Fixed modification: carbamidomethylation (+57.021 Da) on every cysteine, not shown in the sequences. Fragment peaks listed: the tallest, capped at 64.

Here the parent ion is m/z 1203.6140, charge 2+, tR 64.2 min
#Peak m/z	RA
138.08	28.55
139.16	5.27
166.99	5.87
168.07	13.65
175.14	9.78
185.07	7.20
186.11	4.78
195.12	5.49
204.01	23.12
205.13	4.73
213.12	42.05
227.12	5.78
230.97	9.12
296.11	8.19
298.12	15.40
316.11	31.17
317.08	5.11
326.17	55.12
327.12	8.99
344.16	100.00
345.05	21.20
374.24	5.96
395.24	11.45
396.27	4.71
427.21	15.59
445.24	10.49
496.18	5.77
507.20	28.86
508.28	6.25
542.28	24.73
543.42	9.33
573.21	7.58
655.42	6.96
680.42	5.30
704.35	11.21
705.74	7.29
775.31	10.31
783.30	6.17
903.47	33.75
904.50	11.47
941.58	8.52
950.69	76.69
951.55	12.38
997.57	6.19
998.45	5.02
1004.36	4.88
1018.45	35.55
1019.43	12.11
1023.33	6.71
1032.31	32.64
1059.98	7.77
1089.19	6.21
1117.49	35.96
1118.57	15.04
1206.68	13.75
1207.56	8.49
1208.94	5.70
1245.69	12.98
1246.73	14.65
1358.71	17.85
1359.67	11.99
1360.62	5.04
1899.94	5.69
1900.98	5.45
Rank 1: (ac)-STLYPSLEDLKVDQAMQAQAR
P(correct): 90%
Other contenders: none found
Formula: C103H168N28O36S; Bonds covered: 14 of 20; Observed mass: 2405.213 Da; Residues whose order the peaks leave open: S1-T2, P5-D9, Q19-A20
Marked peaks: 175.14 [y1] | 374.24 [y3] | 445.24 [y4] | 573.21 [y5] | 704.35 [y6] | 775.31 [y7] | 903.47 [y8] | 1018.45 [y9] | 1117.49 [y10] | 1245.69 [y11] | 1358.71 [y12] | 1899.94 [y17] | 950.69 [y17^2+] | 1032.31 [y18^2+] | 230.97 [b2] | 344.16 [b3] | 507.20 [b4] | 427.21 [y4-18] | 941.58 [y17-18^2+] | 213.12 [b2-18] | 326.17 [b3-18] | 316.11 [a3] | 508.28 [b4 isotope] | 904.50 [y8 isotope] | 1019.43 [y9 isotope] | 1118.57 [y10 isotope] | 1359.67 [y12 isotope] | 1900.98 [y17 isotope]

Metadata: The origin of the sample is Sus scrofa domesticus. Experimental condition: strain: Duroc; material: seminal plasma extracellular vesicles; method: nano-LC C18, Orbitrap Fusion Lumos, positive mode, data-dependent acquisition. The protein sample was treated with trypsin for digestion. Fragmentation method: HCD. The fragment scans are low resolution (about ±0.5 m/z).